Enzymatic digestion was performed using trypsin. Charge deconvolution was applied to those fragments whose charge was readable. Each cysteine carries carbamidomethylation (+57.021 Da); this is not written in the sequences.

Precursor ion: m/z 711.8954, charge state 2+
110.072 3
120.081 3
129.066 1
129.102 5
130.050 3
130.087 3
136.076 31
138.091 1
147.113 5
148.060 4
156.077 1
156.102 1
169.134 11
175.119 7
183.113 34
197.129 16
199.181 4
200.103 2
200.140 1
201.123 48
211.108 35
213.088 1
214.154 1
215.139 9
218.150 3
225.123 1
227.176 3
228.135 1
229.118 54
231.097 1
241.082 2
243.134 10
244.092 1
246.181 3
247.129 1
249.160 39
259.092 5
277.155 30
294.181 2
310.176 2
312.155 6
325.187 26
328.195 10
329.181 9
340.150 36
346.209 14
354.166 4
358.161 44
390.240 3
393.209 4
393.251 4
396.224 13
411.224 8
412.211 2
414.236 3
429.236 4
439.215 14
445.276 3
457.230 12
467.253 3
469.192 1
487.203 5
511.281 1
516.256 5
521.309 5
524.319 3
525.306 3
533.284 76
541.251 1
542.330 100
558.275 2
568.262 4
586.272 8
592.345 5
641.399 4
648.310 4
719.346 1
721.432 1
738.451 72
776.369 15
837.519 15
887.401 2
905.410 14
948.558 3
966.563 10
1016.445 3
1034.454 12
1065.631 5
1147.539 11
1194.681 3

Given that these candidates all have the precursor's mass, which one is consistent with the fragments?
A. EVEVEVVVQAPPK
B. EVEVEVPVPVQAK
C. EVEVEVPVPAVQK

EVEVEVPVPVQAK, choice B. Compare the matched b and y ions: 10 for A, 15 for B and 13 for C.

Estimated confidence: 0.99
Fragment assignments: 147.113 y1 | 218.150 y2 | 346.209 y3 | 445.276 y4 | 542.330 y5 | 641.399 y6 | 738.451 y7 | 837.519 y8 | 966.563 y9 | 1065.631 y10 | 1194.681 y11 | 229.118 b2 | 358.161 b3 | 457.230 b4 | 586.272 b5 | 129.102 y1-H2O | 130.087 y1-NH3 | 200.140 y2-H2O | 329.181 y3-NH3 | 525.306 y5-NH3 | 721.432 y7-NH3 | 948.558 y9-H2O | 524.319 y10-H2O^2 | 211.108 b2-H2O | 340.150 b3-H2O | 439.215 b4-H2O | 568.262 b5-H2O | 201.123 a2 | 429.236 a4 | 558.275 a5 | 169.134 int(VP-CO) | 197.129 int(VP) | 200.103 int(QA) | 228.135 int(VQ) | 294.181 int(PVP) | 325.187 int(PVQ) | 393.251 int(VPVP) | 396.224 int(PVQA) | 521.309 int(PVPVQ) | 592.345 int(PVPVQA)